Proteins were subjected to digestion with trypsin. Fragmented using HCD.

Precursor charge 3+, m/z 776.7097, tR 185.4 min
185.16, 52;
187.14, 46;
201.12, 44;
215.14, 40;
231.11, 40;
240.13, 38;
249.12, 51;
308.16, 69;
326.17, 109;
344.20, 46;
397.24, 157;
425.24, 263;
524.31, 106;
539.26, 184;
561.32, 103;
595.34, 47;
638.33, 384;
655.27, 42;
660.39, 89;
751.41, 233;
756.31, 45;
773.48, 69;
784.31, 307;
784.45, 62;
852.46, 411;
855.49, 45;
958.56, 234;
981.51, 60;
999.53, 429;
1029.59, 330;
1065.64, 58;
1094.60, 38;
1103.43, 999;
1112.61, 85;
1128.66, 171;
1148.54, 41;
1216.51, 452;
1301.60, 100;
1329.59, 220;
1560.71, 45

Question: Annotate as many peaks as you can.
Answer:
187.14: internal TI-CO
215.14: internal TI
231.11: internal FT-H2O
249.12: internal FT
539.26: y4
638.33: y5
655.27: b5
751.41: y6
756.31: a6
784.31: b6
852.46: y7
981.51: y8-H2O
999.53: y8
1094.60: y9-H2O
1103.43: b9
1112.61: y9
1216.51: b10
1301.60: a11
1329.59: b11

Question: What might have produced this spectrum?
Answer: [Gln->pyro-Glu]-QEREEEFGDLLFTIVNYSR
Match confidence: 0.99

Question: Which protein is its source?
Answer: Nucleoside triphosphate pyrophosphohydrolase (mazG, Q8KAR9), residues 200 to 218.